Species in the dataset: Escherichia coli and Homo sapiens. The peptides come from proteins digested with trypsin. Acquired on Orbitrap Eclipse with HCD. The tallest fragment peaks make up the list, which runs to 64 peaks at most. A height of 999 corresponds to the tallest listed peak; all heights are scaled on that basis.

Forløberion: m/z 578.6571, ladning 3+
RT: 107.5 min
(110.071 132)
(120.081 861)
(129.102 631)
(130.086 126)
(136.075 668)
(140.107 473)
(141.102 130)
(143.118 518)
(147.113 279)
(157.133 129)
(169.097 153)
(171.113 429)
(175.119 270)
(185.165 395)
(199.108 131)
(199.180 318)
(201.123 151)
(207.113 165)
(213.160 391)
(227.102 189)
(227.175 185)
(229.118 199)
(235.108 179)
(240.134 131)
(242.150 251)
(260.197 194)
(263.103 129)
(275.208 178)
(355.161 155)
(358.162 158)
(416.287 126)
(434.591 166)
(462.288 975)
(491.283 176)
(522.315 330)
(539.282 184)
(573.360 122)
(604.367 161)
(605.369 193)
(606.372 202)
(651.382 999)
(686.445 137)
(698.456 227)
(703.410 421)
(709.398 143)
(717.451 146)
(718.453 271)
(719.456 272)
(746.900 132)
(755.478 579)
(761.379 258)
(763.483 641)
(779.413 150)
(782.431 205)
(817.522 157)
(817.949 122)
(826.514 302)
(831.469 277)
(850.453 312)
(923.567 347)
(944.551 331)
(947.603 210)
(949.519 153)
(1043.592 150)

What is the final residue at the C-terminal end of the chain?
Lysine (K).

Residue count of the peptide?
Its length is 15 residues.

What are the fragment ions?
  110.071 imm. H
  120.081 imm. F
  129.102 y1-18
  130.086 y1-17
  143.118 a2
  147.113 y1
  171.113 b2
  260.197 y2
  355.161 PEQ internal
  416.287 y4
  539.282 PEQK[+56.0262] internal
  651.382 y11^2
  763.483 y7
  782.431 y13^2
  817.949 y14^2
  947.603 y8

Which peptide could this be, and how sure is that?
VAFDPEQK[+56.0262]PLHGVLK [0.90]

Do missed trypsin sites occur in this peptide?
No site was missed.

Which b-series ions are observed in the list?
b2.

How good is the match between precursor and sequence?
Calculated m/z: 578.6577; error: -1.0 ppm.